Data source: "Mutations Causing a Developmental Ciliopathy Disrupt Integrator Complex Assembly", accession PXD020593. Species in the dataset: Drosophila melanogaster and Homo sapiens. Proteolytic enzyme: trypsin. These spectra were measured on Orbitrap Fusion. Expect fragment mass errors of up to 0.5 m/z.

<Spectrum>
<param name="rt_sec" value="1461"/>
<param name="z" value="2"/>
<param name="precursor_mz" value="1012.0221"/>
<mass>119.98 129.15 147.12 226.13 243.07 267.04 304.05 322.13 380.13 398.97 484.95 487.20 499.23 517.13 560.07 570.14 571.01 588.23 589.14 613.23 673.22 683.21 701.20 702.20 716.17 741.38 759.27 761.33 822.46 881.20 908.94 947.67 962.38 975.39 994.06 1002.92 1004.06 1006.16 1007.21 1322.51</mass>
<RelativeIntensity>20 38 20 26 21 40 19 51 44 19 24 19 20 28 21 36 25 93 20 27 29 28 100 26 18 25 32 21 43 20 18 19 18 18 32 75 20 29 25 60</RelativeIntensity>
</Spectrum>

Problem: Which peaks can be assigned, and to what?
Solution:
322.13 → y2
759.27 → y6
975.39 → y8
613.23 → y10^2
1322.51 → y11
822.46 → y14^2
947.67 → y16^2
267.04 → b2
380.13 → b3
517.13 → b4
588.23 → b5
701.20 → b6
304.05 → y2-H2O
741.38 → y6-H2O
499.23 → b4-H2O
683.21 → b6-H2O
673.22 → a6
570.14 → b5-H2O or y9^2
1002.92 → precursor-H2O^2
119.98 → imm(F)
589.14 → b5 iso1
702.20 → b6 iso1

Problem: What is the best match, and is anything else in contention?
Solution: EHLHAIPSYTDNLPIFR
Match confidence: confident

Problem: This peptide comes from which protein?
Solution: LD40415p (Dmel\CG14005, Q9VMM4, Drosophila melanogaster), residues 26 to 42.